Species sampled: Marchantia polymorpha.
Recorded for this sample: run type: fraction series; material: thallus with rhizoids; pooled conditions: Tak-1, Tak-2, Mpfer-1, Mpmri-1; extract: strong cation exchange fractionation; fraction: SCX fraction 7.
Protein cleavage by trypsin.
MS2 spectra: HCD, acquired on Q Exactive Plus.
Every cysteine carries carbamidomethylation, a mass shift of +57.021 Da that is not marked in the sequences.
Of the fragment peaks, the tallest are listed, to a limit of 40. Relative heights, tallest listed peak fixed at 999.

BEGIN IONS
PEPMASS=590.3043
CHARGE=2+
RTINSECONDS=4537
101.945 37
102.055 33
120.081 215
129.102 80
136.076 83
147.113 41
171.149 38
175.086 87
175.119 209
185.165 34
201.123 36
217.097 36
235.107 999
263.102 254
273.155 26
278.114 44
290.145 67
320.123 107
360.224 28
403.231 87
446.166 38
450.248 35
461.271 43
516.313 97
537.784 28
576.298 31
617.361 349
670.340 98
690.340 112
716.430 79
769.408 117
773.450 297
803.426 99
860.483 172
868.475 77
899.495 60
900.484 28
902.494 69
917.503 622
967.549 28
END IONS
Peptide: DFGSGVTLIDR 99%
Modifications: none; Formula: C51H82N14O18; Calculated mass: 1178.5932 Da; Share of listed intensity explained: 75%; Cleavages seen: 9 of 10; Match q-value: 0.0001; Protein: 4a-hydroxytetrahydrobiopterin dehydratase (AXG93_2415s1570, A0A176VWP9); Taxon: Marchantia polymorpha
Assigned peaks: {"imm F": 120.081, "y1": 175.119, "int. VT": 201.123, "a2": 235.107, "b2": 263.102, "y2": 290.145, "b3": 320.123, "y3": 403.231, "b5-H2O": 446.166, "y9-H2O++": 450.248, "y4": 516.313, "y5": 617.361, "y6": 716.430, "y7": 773.450, "y8": 860.483, "y9-H2O": 899.495, "y9-NH3": 900.484, "y9": 917.503}
Another precursor seems to contribute: KDSPLEVVVINDTGGVK (3+), giving y1 147.113, y4 360.224, y5 461.271, y6 576.298, b6 670.340, y7 690.340, b7 769.408, y8 803.426, b8 868.475, y9 902.494, b9 967.549